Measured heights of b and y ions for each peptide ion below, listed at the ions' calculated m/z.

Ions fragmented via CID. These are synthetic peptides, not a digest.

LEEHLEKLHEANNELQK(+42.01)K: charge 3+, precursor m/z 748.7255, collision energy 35
m/z 243.134 (5) b(2)
m/z 279.684 (3) y(4)(2+)
m/z 311.663 (2) b(5)(2+)
m/z 317.218 (32) y(2)
m/z 344.205 (5) y(5)(2+)
m/z 372.177 (8) b(3)
m/z 376.185 (2) b(6)(2+)
m/z 401.227 (12) y(6)(2+)
m/z 440.232 (2) b(7)(2+)
m/z 445.277 (16) y(3)
m/z 458.248 (7) y(7)(2+)
m/z 493.767 (5) y(8)(2+)
m/z 496.774 (12) b(8)(2+)
m/z 509.235 (25) b(4)
m/z 558.361 (45) y(4)
m/z 565.304 (50) b(9)(2+)
m/z 622.320 (43) b(5)
m/z 626.818 (69) y(10)(2+)
m/z 629.825 (42) b(10)(2+)
m/z 665.344 (61) b(11)(2+)
m/z 683.360 (33) y(11)(2+)
m/z 687.404 (29) y(5)
m/z 722.365 (38) b(12)(2+)
m/z 779.386 (33) b(13)(2+)
m/z 801.446 (28) y(6)
m/z 811.928 (51) y(13)(2+)
m/z 843.908 (42) b(14)(2+)
m/z 868.471 (100) y(14)(2+)
m/z 879.457 (12) b(7)
m/z 900.450 (35) b(15)(2+)
m/z 915.489 (51) y(7)
m/z 937.000 (54) y(15)(2+)
m/z 964.479 (59) b(16)(2+)
m/z 986.527 (65) y(8)
m/z 992.541 (38) b(8)
m/z 1001.521 (62) y(16)(2+)
m/z 1049.532 (54) b(17)(2+)
m/z 1066.043 (5) y(17)(2+)
m/z 1115.569 (43) y(9)
m/z 1129.600 (5) b(9)
m/z 1252.628 (15) y(10)
m/z 1258.643 (3) b(10)
m/z 1329.680 (3) b(11)
m/z 1365.712 (4) y(11)
m/z 1557.766 (3) b(13)
m/z 1799.892 (2) b(15)

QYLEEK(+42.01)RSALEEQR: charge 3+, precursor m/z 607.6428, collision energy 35
m/z 175.119 (1) y(1)
m/z 281.135 (1) y(4)(2+)
m/z 292.129 (5) b(2)
m/z 303.178 (33) y(2)
m/z 337.677 (15) y(5)(2+)
m/z 405.213 (5) b(3)
m/z 432.220 (23) y(3)
m/z 494.762 (20) y(8)(2+)
m/z 495.256 (6) b(7)(2+)
m/z 534.256 (2) b(4)
m/z 538.772 (3) b(8)(2+)
m/z 561.263 (52) y(4)
m/z 574.291 (10) b(9)(2+)
m/z 579.815 (89) y(9)(2+)
m/z 630.833 (3) b(10)(2+)
m/z 644.336 (80) y(10)(2+)
m/z 663.298 (3) b(5)
m/z 674.347 (82) y(5)
m/z 695.354 (4) b(11)(2+)
m/z 708.857 (95) y(11)(2+)
m/z 745.384 (8) y(6)
m/z 759.875 (5) b(12)(2+)
m/z 765.400 (100) y(12)(2+)
m/z 823.905 (2) b(13)(2+)
m/z 832.416 (9) y(7)
m/z 833.404 (3) b(6)
m/z 846.931 (6) y(13)(2+)

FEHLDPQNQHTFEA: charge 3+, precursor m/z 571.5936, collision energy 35
m/z 434.203 (7) b(7)(2+)
m/z 491.225 (4) b(8)(2+)
m/z 527.261 (4) b(4)
m/z 536.246 (13) y(9)(2+)
m/z 555.254 (2) b(9)(2+)
m/z 623.784 (2) b(10)(2+)
m/z 642.288 (8) b(5)
m/z 674.307 (3) b(11)(2+)
m/z 739.341 (3) b(6)
m/z 747.842 (27) b(12)(2+)
m/z 812.363 (100) b(13)(2+)
m/z 846.374 (2) y(7)

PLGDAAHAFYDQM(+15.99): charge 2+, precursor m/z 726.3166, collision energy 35
m/z 211.144 (2) b(2)
m/z 268.166 (2) b(3)
m/z 294.112 (15) y(2)
m/z 367.185 (2) b(8)(2+)
m/z 383.193 (21) b(4)
m/z 409.139 (23) y(3)
m/z 440.719 (3) b(9)(2+)
m/z 454.230 (4) b(5)
m/z 499.705 (2) y(8)(2+)
m/z 522.251 (5) b(10)(2+)
m/z 525.267 (10) b(6)
m/z 535.224 (2) y(9)(2+)
m/z 572.202 (45) y(4)
m/z 579.764 (45) b(11)(2+)
m/z 592.737 (1) y(10)(2+)
m/z 621.248 (6) y(11)(2+)
m/z 643.794 (43) b(12)(2+)
m/z 662.326 (50) b(7)
m/z 677.790 (5) y(12)(2+)
m/z 719.271 (4) y(5)
m/z 733.363 (26) b(8)
m/z 790.308 (26) y(6)
m/z 880.431 (100) b(9)
m/z 927.367 (24) y(7)
m/z 998.404 (11) y(8)
m/z 1043.495 (74) b(10)
m/z 1069.441 (22) y(9)
m/z 1158.521 (72) b(11)
m/z 1184.468 (3) y(10)
m/z 1241.489 (24) y(11)
m/z 1286.580 (41) b(12)
m/z 1354.573 (2) y(12)

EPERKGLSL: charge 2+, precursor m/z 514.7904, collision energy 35
m/z 219.134 (12) y(2)
m/z 227.103 (4) b(2)
m/z 320.674 (1) b(5)(2+)
m/z 337.221 (19) y(6)(2+)
m/z 356.145 (4) b(3)
m/z 389.239 (3) y(4)
m/z 401.743 (16) y(7)(2+)
m/z 405.727 (5) b(7)(2+)
m/z 449.243 (19) b(8)(2+)
m/z 450.269 (100) y(8)(2+)
m/z 517.334 (1) y(5)
m/z 640.341 (7) b(5)
m/z 673.436 (18) y(6)
m/z 697.363 (2) b(6)
m/z 802.478 (13) y(7)
m/z 810.447 (6) b(7)

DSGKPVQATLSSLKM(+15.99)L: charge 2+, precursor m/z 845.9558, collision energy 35
m/z 279.137 (6) y(2)
m/z 388.183 (5) b(4)
m/z 407.232 (9) y(3)
m/z 454.760 (2) y(8)(2+)
m/z 485.235 (2) b(5)
m/z 490.278 (2) y(9)(2+)
m/z 499.269 (5) b(10)(2+)
m/z 520.316 (2) y(4)
m/z 542.785 (2) b(11)(2+)
m/z 554.308 (2) y(10)(2+)
m/z 584.304 (7) b(6)
m/z 586.301 (5) b(12)(2+)
m/z 603.842 (1) y(11)(2+)
m/z 607.348 (7) y(5)
m/z 642.843 (2) b(13)(2+)
m/z 652.368 (2) y(12)(2+)
m/z 694.380 (13) y(6)
m/z 706.891 (7) b(14)(2+)
m/z 712.362 (10) b(7)
m/z 716.416 (6) y(13)(2+)
m/z 744.926 (13) y(14)(2+)
m/z 780.409 (66) b(15)(2+)
m/z 783.400 (10) b(8)
m/z 788.442 (100) y(15)(2+)
m/z 807.464 (12) y(7)
m/z 884.447 (5) b(9)
m/z 908.512 (12) y(8)
m/z 979.549 (12) y(9)
m/z 997.531 (11) b(10)
m/z 1084.563 (7) b(11)
m/z 1107.608 (10) y(10)
m/z 1171.595 (6) b(12)
m/z 1206.676 (2) y(11)
m/z 1284.679 (23) b(13)
m/z 1303.729 (62) y(12)
m/z 1412.774 (21) b(14)

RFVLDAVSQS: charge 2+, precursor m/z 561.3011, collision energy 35
m/z 234.108 (4) y(2)
m/z 304.177 (9) b(2)
m/z 321.140 (25) y(3)
m/z 351.700 (3) b(6)(2+)
m/z 401.235 (25) b(7)(2+)
m/z 403.245 (5) b(3)
m/z 420.209 (4) y(4)
m/z 444.751 (13) b(8)(2+)
m/z 491.246 (4) y(5)
m/z 508.780 (41) b(9)(2+)
m/z 516.329 (7) b(4)
m/z 606.273 (3) y(6)
m/z 631.356 (7) b(5)
m/z 702.393 (21) b(6)
m/z 719.357 (3) y(7)
m/z 801.462 (100) b(7)
m/z 888.494 (19) b(8)
m/z 1016.552 (2) b(9)